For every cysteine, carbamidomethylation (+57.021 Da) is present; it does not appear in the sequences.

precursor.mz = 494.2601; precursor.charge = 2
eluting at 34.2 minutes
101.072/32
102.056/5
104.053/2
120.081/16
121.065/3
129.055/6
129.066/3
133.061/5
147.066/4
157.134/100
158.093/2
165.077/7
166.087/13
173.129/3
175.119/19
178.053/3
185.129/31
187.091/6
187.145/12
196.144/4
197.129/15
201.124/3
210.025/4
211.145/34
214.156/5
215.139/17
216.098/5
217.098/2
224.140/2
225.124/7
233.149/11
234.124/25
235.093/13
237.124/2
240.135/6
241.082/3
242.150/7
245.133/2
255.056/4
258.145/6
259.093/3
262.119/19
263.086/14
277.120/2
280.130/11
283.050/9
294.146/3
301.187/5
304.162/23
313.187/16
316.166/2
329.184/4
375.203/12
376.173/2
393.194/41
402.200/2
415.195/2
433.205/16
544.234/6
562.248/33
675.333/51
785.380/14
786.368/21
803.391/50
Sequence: AIQLEEER
Probability: 99%
Could also be: nothing close
Molecular formula: C41H70N12O16; Intensity explained: 59%; Bond coverage: 6 of 7; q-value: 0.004; Order not shown by the fragments: A1-I2
Fragment annotation: 175.119 y1 | 304.162 y2 | 433.205 y3 | 562.248 y4 | 675.333 y5 | 803.391 y6 | 402.200 y6^2 | 185.129 b2 | 313.187 b3 | 158.093 y1-NH3 | 415.195 y3-H2O | 544.234 y4-H2O | 785.380 y6-H2O | 786.368 y6-NH3 | 393.194 y6-H2O^2 | 157.134 a2 | 214.156 IQ-CO internal | 241.082 EE-H2O internal | 242.150 IQ internal | 259.093 EE internal | 101.072 Imm-Q | 102.056 Imm-E

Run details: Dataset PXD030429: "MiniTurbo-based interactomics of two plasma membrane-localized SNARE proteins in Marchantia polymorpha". Sample from Marchantia polymorpha. Proteins were proteolysed with trypsin. Instrument = Q Exactive; fragmentation = HCD.